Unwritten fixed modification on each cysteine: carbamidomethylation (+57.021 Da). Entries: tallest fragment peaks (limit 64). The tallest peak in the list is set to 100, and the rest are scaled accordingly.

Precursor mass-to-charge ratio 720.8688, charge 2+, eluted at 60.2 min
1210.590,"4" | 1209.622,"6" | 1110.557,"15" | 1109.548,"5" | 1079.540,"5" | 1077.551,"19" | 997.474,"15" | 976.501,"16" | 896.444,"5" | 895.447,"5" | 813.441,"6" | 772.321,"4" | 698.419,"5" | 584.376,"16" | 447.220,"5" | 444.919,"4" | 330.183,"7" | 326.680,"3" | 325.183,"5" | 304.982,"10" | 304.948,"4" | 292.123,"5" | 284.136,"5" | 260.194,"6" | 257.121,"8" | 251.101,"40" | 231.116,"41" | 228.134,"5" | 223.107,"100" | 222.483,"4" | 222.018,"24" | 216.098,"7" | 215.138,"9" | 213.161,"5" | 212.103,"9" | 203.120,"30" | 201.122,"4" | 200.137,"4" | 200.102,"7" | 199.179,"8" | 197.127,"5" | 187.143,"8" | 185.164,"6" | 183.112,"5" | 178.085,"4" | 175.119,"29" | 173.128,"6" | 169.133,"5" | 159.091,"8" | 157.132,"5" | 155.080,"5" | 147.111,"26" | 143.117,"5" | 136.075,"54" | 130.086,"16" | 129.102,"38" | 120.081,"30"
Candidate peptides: {"SYLTYDNPNILK": 0.99}
PTMs: none; Molecular formula: C66H101N15O21; Calculated monoisotopic mass: 1439.7296 Da; Error: -4.6 ppm; Share of listed intensity explained: 53%; Source protein: Pikachurin (Egflam, Q4VBE4); Position in protein: 844-855; Precursor neutral mass: 1439.723 Da; Order not fixed by the main ion series: S1-Y2, P8-I10
Annotated peaks:
m/z 129.10: y1-H2O
m/z 130.09: y1-NH3
m/z 136.08: imm. Y
m/z 147.11: y1
m/z 187.14: LT-CO internal
m/z 197.13: LT-H2O internal
m/z 200.14: NI-CO internal
m/z 212.10: NP internal
m/z 215.14: LT internal
m/z 223.11: a2
m/z 228.13: NI internal
m/z 251.10: b2
m/z 260.19: y2
m/z 325.18: PNI internal
m/z 447.22: b4-H2O
m/z 584.38: y5
m/z 698.42: y6
m/z 813.44: y7
m/z 976.50: y8
m/z 1077.55: y9

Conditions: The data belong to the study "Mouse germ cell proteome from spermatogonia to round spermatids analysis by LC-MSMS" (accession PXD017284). Organism: Mus musculus. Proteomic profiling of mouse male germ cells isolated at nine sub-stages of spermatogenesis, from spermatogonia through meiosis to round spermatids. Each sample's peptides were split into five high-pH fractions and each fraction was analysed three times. Protein cleavage by trypsin. Acquired on Q Exactive HF with HCD.